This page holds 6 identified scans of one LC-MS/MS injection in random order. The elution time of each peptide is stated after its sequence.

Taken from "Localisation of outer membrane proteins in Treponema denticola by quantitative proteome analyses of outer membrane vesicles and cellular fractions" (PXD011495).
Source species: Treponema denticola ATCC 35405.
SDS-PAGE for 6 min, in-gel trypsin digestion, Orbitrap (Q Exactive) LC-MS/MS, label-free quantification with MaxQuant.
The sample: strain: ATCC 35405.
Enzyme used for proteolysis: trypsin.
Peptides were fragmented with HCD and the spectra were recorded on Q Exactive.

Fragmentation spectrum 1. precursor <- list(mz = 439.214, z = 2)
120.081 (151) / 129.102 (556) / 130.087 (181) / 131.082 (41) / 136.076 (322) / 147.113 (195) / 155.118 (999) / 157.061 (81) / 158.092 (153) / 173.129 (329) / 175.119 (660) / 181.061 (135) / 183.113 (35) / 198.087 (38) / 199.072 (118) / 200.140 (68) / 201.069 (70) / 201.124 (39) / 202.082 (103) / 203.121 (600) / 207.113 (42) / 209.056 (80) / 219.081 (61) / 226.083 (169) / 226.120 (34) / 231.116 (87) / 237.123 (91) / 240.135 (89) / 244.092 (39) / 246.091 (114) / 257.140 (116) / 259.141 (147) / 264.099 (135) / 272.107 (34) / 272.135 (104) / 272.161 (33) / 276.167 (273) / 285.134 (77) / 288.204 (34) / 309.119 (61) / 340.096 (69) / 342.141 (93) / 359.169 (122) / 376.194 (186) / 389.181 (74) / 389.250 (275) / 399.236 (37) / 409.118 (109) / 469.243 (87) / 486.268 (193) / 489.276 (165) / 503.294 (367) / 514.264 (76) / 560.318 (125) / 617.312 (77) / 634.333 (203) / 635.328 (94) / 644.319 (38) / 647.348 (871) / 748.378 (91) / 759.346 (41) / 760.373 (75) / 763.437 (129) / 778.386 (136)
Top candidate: ENMNLTR 99%
Fragment matches: 175.119 (y1), 276.167 (y2), 389.250 (y3), 503.294 (y4), 634.333 (y5), 748.378 (y6), 244.092 (b2), 158.092 (y1-17), 259.141 (y2-17), 486.268 (y4-17), 617.312 (y5-17), 226.083 (b2-18)
Recorded at 28.1 min

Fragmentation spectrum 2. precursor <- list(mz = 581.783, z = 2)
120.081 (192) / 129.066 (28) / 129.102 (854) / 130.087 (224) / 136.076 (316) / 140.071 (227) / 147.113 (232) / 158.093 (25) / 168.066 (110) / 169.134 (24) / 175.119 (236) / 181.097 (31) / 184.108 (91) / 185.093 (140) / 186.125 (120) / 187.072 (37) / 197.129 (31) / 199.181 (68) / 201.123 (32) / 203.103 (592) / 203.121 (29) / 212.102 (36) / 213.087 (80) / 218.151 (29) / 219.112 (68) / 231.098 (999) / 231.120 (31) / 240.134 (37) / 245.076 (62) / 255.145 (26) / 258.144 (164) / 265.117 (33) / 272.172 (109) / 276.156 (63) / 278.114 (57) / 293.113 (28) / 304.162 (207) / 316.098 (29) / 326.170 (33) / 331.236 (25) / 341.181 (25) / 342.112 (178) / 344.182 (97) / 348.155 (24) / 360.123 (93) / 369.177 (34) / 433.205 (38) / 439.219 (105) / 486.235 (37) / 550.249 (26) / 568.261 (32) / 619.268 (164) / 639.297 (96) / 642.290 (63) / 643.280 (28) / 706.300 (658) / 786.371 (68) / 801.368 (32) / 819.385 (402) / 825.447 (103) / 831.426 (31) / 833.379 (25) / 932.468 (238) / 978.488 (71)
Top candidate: TEILSGEEER 99%
Fragment matches: 175.119 (y1), 304.162 (y2), 433.205 (y3), 619.268 (y5), 706.300 (y6), 819.385 (y7), 932.468 (y8), 231.098 (b2), 344.182 (b3), 158.093 (y1-17), 801.368 (y7-18), 213.087 (b2-18), 326.170 (b3-18), 203.103 (a2), 187.072 (GE internal), 201.123 (LS internal), 240.134 (LSG-18 internal), 258.144 (LSG internal)
Recorded at 35.4 min

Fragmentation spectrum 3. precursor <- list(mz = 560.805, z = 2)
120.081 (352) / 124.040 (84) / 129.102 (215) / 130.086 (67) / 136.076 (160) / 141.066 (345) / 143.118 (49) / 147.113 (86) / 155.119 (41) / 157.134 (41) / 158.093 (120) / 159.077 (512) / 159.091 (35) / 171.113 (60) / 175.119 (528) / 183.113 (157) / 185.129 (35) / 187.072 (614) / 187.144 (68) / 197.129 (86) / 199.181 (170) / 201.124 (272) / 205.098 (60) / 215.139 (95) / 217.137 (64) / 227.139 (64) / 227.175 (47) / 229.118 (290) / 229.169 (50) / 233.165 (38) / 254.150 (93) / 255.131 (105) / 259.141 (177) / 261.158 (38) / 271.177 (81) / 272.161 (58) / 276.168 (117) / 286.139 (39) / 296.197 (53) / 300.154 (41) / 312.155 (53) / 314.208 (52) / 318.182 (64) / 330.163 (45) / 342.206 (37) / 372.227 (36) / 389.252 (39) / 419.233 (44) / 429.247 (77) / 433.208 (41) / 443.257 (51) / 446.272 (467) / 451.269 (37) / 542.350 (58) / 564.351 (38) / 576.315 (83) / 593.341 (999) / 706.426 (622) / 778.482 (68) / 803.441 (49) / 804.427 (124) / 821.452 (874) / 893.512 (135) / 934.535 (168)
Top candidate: GELDLFGLTR 99%
Fragment matches: 175.119 (y1), 276.168 (y2), 389.252 (y3), 446.272 (y4), 593.341 (y5), 706.426 (y6), 821.452 (y7), 934.535 (y8), 187.072 (b2), 300.154 (b3), 158.093 (y1-17), 259.141 (y2-17), 372.227 (y3-17), 429.247 (y4-17), 576.315 (y5-17), 803.441 (y7-18), 804.427 (y7-17), 159.077 (a2), 272.161 (a3), 143.118 (GL-28 internal), 171.113 (GL internal), 187.144 (LT-28 internal), 197.129 (LT-18 internal), 201.124 (LD-28 internal), 205.098 (FG internal), 215.139 (LT internal), 229.118 (LD internal), 233.165 (LF-28 internal), 261.158 (LF internal), 318.182 (LFG internal), 419.233 (FGLT internal), 433.208 (DLFG internal), 120.081 (imm(F))
Likely interfering peptide: LIDTLLYLR [z=2] - 227.175 (b2), 451.269 (y3), 564.351 (y4), 778.482 (y6), 893.512 (y7)
Recorded at 77.1 min

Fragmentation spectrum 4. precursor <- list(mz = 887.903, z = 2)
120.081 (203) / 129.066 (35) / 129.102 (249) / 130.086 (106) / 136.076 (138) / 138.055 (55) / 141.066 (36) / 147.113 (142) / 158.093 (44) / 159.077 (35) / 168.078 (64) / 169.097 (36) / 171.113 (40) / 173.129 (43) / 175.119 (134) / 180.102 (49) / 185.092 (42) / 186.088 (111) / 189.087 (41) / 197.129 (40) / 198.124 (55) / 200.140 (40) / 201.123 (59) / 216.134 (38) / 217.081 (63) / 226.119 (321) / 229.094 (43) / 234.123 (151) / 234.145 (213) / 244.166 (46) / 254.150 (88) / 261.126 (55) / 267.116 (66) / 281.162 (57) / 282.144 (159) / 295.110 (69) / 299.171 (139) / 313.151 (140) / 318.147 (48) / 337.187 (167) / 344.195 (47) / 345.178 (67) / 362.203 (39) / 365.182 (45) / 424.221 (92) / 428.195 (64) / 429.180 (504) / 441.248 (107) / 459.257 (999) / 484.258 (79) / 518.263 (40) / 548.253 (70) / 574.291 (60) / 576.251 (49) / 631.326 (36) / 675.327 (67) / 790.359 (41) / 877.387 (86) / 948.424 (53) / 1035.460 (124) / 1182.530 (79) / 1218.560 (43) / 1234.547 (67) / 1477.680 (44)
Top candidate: QGLM(ox)FFSASDTDPQSK 99%
Fragment matches: 147.113 (y1), 234.145 (y2), 362.203 (y3), 459.257 (y4), 574.291 (y5), 675.327 (y6), 790.359 (y7), 877.387 (y8), 948.424 (y9), 1035.460 (y10), 1182.530 (y11), 186.088 (b2), 299.171 (b3), 129.102 (y1-18), 130.086 (y1-17), 216.134 (y2-18), 344.195 (y3-18), 345.178 (y3-17), 441.248 (y4-18), 168.078 (b2-18), 281.162 (b3-18), 282.144 (b3-17), 428.195 (b4-18), 429.180 (b4-17), 576.251 (b5-17), 158.093 (a2), 141.066 (SA-18 internal), 159.077 (SA internal), 171.113 (GL internal), 189.087 (DT-28 internal), 198.124 (PQ-28 internal), 217.081 (DT internal), 226.119 (PQ internal), 261.126 (LM(ox) internal), 267.116 (M(ox)F-28 internal), 295.110 (M(ox)F internal), 313.151 (PQS internal), 318.147 (GLM(ox) internal), 120.081 (imm(F))
Recorded at 65.2 min

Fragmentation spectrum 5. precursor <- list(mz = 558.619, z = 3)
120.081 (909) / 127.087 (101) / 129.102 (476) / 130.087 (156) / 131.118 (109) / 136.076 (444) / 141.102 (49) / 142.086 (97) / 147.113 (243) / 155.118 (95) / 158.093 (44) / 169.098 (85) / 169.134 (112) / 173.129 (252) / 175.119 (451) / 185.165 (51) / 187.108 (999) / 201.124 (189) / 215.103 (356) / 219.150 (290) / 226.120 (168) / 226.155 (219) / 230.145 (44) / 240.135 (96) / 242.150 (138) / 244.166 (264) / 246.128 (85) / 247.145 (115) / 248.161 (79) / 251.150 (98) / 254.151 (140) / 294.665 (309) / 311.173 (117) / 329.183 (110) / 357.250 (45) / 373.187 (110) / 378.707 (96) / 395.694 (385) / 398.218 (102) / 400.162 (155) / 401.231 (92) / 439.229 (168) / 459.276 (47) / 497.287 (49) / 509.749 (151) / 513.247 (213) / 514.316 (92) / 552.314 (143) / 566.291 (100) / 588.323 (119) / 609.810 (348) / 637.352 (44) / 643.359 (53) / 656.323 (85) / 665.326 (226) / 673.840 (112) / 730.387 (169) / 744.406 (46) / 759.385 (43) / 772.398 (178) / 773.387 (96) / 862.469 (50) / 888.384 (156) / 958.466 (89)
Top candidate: DVLQSLLDSDEGARR 99%
Fragment matches: 175.119 (y1), 459.276 (y4), 230.145 (y4^2+), 588.323 (y5), 294.665 (y5^2+), 395.694 (y7^2+), 509.749 (y9^2+), 566.291 (y10^2+), 609.810 (y11^2+), 673.840 (y12^2+), 730.387 (y13^2+), 215.103 (b2), 158.093 (y1-17), 888.384 (y8-17), 665.326 (y12-17^2+), 187.108 (a2), 311.173 (LQS-18 internal), 329.183 (LQS internal)
Recorded at 73.8 min

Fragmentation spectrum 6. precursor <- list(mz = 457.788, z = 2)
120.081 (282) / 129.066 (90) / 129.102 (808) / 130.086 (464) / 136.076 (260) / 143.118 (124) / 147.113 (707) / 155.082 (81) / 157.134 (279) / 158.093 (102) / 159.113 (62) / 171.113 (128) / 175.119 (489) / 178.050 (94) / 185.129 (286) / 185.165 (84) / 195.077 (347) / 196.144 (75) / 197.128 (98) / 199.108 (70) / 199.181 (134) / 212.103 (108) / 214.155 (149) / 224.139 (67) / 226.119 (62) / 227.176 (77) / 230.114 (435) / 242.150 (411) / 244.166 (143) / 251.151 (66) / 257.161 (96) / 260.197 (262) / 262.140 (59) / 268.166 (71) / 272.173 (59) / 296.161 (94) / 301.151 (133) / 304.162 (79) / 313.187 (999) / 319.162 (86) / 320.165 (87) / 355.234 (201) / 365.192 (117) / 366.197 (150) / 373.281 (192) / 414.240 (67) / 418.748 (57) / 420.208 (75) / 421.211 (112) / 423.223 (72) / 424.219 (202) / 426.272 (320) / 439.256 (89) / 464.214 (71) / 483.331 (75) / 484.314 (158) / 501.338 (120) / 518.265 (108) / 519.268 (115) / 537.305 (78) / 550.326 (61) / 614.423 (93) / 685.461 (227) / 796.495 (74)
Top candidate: TQAIQLIK 99%
Fragment matches: 147.113 (y1), 260.197 (y2), 373.281 (y3), 501.338 (y4), 614.423 (y5), 685.461 (y6), 230.114 (b2), 301.151 (b3), 129.102 (y1-18), 130.086 (y1-17), 483.331 (y4-18), 484.314 (y4-17), 796.495 (y7-17), 212.103 (b2-18), 313.187 (QAI internal), 355.234 (IQL internal), 426.272 (AIQL internal)
Recorded at 48.9 min